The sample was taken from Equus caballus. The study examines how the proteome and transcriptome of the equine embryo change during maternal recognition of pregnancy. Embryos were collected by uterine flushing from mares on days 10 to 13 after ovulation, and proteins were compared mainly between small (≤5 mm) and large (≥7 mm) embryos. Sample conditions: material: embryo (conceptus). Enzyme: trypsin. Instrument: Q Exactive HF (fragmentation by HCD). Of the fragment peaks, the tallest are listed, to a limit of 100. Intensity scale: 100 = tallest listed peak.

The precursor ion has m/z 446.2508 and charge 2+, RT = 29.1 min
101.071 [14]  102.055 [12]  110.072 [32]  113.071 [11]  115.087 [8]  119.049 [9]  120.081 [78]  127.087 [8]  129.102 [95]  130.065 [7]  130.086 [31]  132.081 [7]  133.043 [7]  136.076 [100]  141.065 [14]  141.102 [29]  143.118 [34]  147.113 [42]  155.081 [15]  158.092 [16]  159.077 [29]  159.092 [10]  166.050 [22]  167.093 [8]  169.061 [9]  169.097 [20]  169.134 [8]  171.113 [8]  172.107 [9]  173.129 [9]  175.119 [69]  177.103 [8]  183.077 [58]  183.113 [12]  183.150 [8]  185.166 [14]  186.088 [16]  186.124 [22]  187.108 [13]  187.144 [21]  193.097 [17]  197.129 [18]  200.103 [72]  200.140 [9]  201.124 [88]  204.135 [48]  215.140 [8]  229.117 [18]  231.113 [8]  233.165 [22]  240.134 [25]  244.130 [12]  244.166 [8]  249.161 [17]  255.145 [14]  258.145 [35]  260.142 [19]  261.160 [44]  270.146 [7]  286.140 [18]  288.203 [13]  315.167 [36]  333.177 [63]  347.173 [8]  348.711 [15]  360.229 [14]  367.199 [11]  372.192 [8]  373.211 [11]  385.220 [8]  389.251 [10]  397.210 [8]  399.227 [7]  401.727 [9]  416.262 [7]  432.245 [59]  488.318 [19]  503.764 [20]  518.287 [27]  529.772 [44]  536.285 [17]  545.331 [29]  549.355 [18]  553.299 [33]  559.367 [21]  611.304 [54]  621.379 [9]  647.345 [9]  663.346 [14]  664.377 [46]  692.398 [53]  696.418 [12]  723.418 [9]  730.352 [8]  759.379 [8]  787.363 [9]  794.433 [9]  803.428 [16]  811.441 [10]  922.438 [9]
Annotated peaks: y1 147.113, y2 333.177, y3 432.245, y4 545.331, y5 692.398, b2 200.103, b3 347.173, y1-18 129.102, y1-17 130.086, y2-18 315.167, y6-17 803.428, y6-18^2+ 401.727, b2-17 183.077, a2 172.107, internal FLV 360.229, imm Q 101.071, imm F 120.081
Suggested sequence: AQFLVE(cam)K, 0.70; or something else, 0.30
Neutral mass: 890.487 Da